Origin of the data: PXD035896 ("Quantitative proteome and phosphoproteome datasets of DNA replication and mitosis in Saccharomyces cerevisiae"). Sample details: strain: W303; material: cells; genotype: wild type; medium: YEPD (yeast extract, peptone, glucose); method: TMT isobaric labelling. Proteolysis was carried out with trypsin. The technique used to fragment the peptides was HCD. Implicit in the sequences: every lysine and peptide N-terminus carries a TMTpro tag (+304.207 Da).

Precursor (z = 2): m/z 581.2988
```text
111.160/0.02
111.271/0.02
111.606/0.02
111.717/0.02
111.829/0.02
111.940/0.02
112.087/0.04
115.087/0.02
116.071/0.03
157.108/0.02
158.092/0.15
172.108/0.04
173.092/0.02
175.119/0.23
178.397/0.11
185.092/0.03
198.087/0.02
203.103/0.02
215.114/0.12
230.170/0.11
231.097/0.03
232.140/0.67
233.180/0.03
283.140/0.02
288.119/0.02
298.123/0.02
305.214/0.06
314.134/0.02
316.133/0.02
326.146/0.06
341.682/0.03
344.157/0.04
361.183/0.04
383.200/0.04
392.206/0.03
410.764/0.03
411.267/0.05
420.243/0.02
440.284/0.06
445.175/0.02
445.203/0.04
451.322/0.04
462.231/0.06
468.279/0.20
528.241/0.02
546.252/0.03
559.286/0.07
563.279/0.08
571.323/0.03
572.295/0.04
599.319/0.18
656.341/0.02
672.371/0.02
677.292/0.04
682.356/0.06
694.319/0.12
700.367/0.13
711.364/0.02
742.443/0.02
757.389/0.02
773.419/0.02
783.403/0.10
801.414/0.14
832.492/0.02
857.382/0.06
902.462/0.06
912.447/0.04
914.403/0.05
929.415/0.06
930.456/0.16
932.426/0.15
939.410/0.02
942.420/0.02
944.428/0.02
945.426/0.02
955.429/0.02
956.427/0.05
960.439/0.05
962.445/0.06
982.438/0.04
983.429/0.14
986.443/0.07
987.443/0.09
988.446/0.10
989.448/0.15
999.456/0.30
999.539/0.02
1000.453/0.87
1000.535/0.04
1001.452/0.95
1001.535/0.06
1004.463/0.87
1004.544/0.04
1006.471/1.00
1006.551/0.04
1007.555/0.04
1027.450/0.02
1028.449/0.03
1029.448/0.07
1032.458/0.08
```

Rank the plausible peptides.
1. YMTTEGR	99%

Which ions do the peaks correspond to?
{"112.087": "imm(R-NH3)", "157.108": "y1-H2O", "158.092": "y1-NH3", "175.119": "y1", "215.114": "y2-NH3", "232.140": "y2", "288.119": "internal-TEG", "305.214": "intact tag", "344.157": "y3-NH3", "361.183": "y3", "440.284": "a1", "445.203": "y4-NH3", "462.231": "y4", "468.279": "b1", "546.252": "y5-NH3", "563.279": "y5", "571.323": "a2", "572.295": "parent-H2O^2+", "599.319": "b2", "672.371": "a3", "677.292": "y6-NH3", "682.356": "b3-H2O", "694.319": "y6", "700.367": "b3", "773.419": "a4", "783.403": "b4-H2O", "801.414": "b4", "902.462": "a5", "912.447": "b5-H2O", "930.456": "b5"}

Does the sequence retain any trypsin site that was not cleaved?
No, none.